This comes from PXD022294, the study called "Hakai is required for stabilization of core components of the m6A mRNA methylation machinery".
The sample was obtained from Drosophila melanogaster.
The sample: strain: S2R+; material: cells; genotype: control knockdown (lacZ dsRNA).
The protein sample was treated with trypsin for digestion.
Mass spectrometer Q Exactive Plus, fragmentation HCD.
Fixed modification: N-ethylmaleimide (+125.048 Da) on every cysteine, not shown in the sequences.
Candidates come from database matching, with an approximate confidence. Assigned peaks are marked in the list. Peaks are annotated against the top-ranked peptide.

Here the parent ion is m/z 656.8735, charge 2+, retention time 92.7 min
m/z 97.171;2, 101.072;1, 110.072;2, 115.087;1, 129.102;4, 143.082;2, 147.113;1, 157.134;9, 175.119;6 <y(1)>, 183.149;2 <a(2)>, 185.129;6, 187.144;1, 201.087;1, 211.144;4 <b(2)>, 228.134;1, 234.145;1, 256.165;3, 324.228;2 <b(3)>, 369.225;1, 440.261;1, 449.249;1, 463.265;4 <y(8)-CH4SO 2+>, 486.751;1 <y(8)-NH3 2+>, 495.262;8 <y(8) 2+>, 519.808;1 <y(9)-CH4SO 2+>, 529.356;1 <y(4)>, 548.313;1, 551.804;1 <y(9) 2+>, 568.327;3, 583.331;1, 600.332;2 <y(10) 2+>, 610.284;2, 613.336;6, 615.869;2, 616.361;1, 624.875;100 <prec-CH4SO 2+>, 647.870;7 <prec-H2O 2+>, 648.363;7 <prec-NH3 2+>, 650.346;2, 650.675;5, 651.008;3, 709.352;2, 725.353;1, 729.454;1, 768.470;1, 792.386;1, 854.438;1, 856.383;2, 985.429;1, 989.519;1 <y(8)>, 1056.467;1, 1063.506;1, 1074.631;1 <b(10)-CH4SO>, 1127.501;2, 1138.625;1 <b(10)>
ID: LPLPM(+15.99)SEVVRR
Confidence: 0.99
Modified residues: oxidation on M5
Precursor mass error: -0.6 ppm
Bond coverage: 5 of 10
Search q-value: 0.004
From protein: E1 ubiquitin-activating enzyme (Uba1, Q8T0L3)
Protein positions: 1144-1154
Neutral mass: 1311.732 Da
Order not shown by the fragments: P4-E7, V8-R10